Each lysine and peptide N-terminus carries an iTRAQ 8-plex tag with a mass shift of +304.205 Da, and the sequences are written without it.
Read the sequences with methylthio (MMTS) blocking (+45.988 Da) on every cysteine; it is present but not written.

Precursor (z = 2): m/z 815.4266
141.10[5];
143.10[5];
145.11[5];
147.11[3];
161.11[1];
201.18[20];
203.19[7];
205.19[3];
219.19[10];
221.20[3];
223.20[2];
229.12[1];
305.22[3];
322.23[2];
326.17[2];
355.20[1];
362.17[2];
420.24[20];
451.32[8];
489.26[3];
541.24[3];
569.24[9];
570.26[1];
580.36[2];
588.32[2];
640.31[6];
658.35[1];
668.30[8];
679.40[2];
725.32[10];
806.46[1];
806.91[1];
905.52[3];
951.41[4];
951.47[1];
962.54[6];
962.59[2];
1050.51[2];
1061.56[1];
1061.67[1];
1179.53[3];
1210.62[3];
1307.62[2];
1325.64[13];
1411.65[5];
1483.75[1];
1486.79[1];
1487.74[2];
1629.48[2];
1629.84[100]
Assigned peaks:
451.32 → y1
580.36 → y2
905.52 → y5
962.54 → y6
1210.62 → y8
420.24 → b1
569.24 → b2
668.30 → b3
725.32 → b4
951.41 → b6
1179.53 → b8
541.24 → a2
640.31 → a3
806.91 → precursor-NH3^2
1629.84 → precursor
Possible sequences:
1. DCVGPEVEK - 99%
Modifications: only the fixed ones; Chemical formula: C55[13C]14H116N16[15N]2O22S2; Monoisotopic mass: 1628.8363 Da; Intensity explained: 61%; Protein: Phosphoglycerate kinase 1 (PGK1, P00558); Order not shown by the fragments: P5-E6

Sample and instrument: Origin (species): Homo sapiens. Protein cleavage by trypsin. Measured on TripleTOF 5600.